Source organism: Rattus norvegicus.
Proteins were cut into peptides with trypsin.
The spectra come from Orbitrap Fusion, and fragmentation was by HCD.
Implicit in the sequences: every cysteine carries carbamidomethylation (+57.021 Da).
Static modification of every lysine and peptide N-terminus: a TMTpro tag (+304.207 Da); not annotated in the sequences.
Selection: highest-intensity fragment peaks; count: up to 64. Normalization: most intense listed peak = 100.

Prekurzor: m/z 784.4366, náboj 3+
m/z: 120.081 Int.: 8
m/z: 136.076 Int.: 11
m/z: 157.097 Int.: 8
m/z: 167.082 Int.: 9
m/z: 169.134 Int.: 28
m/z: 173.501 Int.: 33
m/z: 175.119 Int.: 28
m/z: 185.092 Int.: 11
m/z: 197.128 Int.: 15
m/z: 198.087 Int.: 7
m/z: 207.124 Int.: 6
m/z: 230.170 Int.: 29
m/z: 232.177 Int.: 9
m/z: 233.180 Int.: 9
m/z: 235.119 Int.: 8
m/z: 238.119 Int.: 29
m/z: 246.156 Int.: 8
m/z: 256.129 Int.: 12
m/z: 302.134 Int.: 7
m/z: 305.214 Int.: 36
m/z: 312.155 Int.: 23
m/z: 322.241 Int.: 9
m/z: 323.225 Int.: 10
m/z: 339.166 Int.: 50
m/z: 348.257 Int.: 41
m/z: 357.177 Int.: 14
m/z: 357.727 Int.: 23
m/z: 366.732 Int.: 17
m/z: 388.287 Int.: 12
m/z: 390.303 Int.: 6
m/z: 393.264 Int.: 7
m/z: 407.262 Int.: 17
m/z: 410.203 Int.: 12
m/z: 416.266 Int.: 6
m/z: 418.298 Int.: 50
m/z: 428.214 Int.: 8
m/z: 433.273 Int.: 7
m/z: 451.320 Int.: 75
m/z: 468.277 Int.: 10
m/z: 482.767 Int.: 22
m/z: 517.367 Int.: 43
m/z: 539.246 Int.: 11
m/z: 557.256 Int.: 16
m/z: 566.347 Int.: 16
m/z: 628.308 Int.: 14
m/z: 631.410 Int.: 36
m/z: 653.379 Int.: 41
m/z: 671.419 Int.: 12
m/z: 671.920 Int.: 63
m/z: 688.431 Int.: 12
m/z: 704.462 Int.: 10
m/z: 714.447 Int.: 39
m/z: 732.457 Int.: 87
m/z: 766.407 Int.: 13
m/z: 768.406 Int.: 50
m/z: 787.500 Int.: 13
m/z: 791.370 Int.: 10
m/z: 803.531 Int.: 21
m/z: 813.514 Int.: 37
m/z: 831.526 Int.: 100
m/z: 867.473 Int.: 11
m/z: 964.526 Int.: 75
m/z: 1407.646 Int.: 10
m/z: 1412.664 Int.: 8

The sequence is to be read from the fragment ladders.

The precursor ion (m/z 784.4366, charge 3+) has a neutral mass of 2350.288 Da.

Beginning at water plus a proton (19.018), read the y ions from the C-terminus:
y1 451.320: +432.302 = K(+304.21)
y2 566.347: +115.027 = D
y3 653.379: +87.032 = S
y4 768.406: +115.027 = D
y5 867.473: +99.067 = V
y6 964.526: +97.053 = P
Remainder from the last y ion to MH+: 1386.77 = a gap of unknown composition

The b ladder begins at 1.007 (a proton) and is read from the N-terminus:
b1 418.298: +417.291 = L/I with the terminal +304.21
b2 517.367: +99.069 = V
b3 631.410: +114.043 = N
b4 732.457: +101.047 = T
b5 831.526: +99.069 = V

b 831.526 plus y 964.526 differs from the neutral mass plus two protons by 556.25 = a gap of unknown composition

The steps fix LVNTV(556.25 Da)PVDSDK, where a mass stands for residues that they leave open. I and L are not distinguished.

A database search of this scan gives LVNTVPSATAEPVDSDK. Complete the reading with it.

- PSATAE: calculated 556.249, observed 556.25
Peptide mass: 2350.288 Da (calculated).

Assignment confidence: confident
Ion assignments: 157.097 int. PS-CO, 167.082 int. PS-H2O, 169.134 int. VP-CO, 185.092 int. PS, 197.128 int. VP, 238.119 int. PSA-H2O, 256.129 int. PSA, 302.134 int. TAE, 305.214 cleaved tag, 312.155 int. PVD, 357.177 int. PSAT, 390.303 a1, 418.298 b1, 428.214 int. PSATA, 451.320 y1, 482.767 y6++, 517.367 b2, 557.256 int. PSATAE, 566.347 y2, 631.410 b3, 653.379 y3, 704.462 a4, 714.447 b4-H2O, 732.457 b4, 768.406 y4, 803.531 a5, 813.514 b5-H2O, 831.526 b5, 867.473 y5, 964.526 y6